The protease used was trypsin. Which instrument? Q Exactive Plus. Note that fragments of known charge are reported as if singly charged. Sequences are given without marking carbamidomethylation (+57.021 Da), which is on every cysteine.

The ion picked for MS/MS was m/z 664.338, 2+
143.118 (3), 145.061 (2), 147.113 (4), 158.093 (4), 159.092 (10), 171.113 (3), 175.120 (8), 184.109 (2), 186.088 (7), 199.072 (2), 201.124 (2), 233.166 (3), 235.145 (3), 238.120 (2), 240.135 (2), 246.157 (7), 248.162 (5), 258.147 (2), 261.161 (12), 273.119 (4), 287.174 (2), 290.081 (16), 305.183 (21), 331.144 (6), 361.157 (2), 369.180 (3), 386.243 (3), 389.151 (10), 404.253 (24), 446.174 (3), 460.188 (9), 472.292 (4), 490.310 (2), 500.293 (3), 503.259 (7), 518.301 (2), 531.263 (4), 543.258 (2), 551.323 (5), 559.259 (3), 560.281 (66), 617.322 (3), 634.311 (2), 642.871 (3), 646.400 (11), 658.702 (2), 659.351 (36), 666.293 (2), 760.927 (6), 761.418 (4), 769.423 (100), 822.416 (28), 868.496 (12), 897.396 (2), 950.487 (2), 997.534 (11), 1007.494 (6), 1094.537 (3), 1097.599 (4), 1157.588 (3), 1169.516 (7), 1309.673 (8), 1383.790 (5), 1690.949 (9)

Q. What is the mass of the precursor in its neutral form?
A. 1326.661 Da; that is (m/z − 1.00728) times 2.

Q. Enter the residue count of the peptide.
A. It has 12 residues.

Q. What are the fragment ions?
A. 175.120 y1 +R, 472.292 y4 +VTP, 769.423 y7 +PAE, 868.496 y8 +V, 997.534 y9 +E, 171.113 b2 +GI, 331.144 b3 +C, 460.188 b4 +E, 559.259 b5 +V, 158.093 y1-NH3, 143.118 a2, 531.263 a5, 389.151 internal CEV

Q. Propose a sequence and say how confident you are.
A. GICEVPAEVTPR
Estimated probability: 99%
Could also be: none close

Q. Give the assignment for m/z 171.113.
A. The peak at m/z 171.113 is the ion b2, which here means the first 2 residues (GI), charge 1+.

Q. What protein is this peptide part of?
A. Molybdopterin-dependent oxidoreductase (HWQ14_11180, A0A7H8UE19), residues 727 to 738.

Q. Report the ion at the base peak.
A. You are looking at y7 at m/z 769.423, which corresponds to the last 7 residues (PAEVTPR), charge 1+.

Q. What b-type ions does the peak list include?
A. b2, b3, b4 and b5.